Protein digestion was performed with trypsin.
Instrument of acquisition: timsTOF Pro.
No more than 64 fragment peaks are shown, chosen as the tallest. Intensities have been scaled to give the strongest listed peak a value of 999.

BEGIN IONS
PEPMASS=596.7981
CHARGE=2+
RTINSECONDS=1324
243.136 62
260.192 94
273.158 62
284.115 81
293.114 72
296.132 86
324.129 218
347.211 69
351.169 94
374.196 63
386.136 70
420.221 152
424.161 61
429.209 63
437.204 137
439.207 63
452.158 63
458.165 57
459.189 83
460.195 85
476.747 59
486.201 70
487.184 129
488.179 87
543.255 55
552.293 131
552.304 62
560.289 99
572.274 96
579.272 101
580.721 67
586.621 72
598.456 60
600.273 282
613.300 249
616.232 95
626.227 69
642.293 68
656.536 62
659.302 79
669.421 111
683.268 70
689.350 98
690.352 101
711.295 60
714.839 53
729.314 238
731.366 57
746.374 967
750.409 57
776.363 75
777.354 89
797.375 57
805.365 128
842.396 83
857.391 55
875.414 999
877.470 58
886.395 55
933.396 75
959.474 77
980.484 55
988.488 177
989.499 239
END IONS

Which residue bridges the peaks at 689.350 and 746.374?
The distance between the peaks is 57.024, which fits the residue mass of glycine (G), 57.021.

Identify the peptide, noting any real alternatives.
GFIEGHYELK (firm)

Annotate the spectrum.
260.192 → y(2)
552.293 → y(4)
689.350 → y(5)
746.374 → y(6)
875.414 → y(7)
988.488 → y(8)
933.396 → b(8)
857.391 → y(7)-H2O
429.209 → b(4)-H2O
487.184 → internal EGHY

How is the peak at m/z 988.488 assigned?
The signal at m/z 988.488 is annotated y(8): the last 8 residues (IEGHYELK), charge 1+.

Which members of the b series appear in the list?
b8.